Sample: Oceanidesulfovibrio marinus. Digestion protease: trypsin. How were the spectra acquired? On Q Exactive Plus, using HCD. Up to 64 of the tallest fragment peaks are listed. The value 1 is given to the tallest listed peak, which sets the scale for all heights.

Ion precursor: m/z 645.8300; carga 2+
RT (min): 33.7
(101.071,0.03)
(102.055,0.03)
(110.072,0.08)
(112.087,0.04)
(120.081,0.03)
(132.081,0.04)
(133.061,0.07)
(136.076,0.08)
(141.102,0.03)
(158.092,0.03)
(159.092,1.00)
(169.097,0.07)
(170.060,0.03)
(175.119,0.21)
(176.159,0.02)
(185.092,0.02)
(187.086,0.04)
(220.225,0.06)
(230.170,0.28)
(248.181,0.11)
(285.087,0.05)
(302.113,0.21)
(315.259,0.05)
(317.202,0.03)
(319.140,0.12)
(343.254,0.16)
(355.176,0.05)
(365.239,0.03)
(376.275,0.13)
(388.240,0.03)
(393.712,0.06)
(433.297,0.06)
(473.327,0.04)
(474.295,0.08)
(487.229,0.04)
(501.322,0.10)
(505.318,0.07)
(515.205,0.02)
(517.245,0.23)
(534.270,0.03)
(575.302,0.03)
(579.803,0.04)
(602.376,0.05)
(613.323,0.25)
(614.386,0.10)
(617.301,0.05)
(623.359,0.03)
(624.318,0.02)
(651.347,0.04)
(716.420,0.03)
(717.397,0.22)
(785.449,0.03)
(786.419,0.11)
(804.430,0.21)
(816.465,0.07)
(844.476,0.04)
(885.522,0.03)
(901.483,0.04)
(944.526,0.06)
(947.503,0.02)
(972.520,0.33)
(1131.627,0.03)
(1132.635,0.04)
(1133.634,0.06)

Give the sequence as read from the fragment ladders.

Precursor: m/z 645.8300; charge: 2+; neutral mass: 1289.645 Da.

y-ion series, C-terminus onward, starting at 19.018 (water plus a proton):
y1 133.061: +114.043 = N
y2 319.140: +186.079 = W
y4 487.229: +168.089 = a gap that fits A + P (order open)
Spacing between the final y ion and MH+: 803.42 = a stretch that the mass alone does not identify

b ladder as read from the N-terminus, with a proton (1.007) as the base:
b1 317.202: +316.195 = S with the terminal +229.16
b2 388.240: +71.038 = A
b3 501.322: +113.082 = L/I
b4 602.376: +101.054 = T
b5 717.397: +115.021 = D
b6 804.430: +87.033 = S
b7 901.483: +97.053 = P
b8 972.520: +71.037 = A
The whole peptide (MH+ - H2O) lies 300.12 above the last b ion, matching a gap that fits H + Y, or N + W (order open)

With a calculated mass of 1289.645 Da, (+229.16)-SALTDSPAWN is the matched peptide. The mass differences alone cannot distinguish L from I.

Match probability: 99%
Peak labels:
- y1, 133.06
- internal-PA-CO, 141.10
- imm(W), 159.09
- internal-PA, 169.10
- internal-SP, 185.09
- intact tag, 230.17
- y2-NH3, 302.11
- b1, 317.20
- y2, 319.14
- internal-PAW, 355.18
- b2, 388.24
- a3, 473.33
- y4, 487.23
- b3, 501.32
- b4, 602.38
- b5, 717.40
- b6-H2O, 786.42
- b6, 804.43
- b7, 901.48
- a8, 944.53
- b8, 972.52